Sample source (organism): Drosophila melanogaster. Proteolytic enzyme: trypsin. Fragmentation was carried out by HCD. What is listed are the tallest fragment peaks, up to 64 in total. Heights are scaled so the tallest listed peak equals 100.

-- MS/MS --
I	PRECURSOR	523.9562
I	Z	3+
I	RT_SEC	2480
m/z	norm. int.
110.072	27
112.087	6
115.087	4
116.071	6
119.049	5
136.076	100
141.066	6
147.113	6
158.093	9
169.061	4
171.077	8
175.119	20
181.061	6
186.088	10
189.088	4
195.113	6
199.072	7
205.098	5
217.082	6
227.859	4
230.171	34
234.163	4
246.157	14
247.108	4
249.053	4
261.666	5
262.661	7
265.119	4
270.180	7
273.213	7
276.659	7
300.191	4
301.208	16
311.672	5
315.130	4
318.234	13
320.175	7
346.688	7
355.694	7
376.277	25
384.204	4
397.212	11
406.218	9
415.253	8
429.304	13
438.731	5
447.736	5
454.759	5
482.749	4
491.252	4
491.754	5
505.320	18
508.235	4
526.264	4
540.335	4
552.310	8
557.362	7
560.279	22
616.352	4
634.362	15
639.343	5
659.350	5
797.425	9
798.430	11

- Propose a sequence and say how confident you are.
  AK[+229.1629]QSEYEEK[+229.1629], confident

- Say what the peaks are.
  {"136.08": "imm Y", "230.17": "whole tag", "270.18": "b3-H2O²⁺", "376.28": "y1", "429.30": "b2", "505.32": "y2", "540.34": "b3-NH3", "557.36": "b3", "616.35": "y3-H2O", "634.36": "y3", "797.43": "y4"}

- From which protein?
  REST corepressor (CoRest, Q59E36), residues 83 to 91 (shared; other genes: 1).

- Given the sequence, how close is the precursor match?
  Computed m/z 523.9557, giving +1.0 ppm error.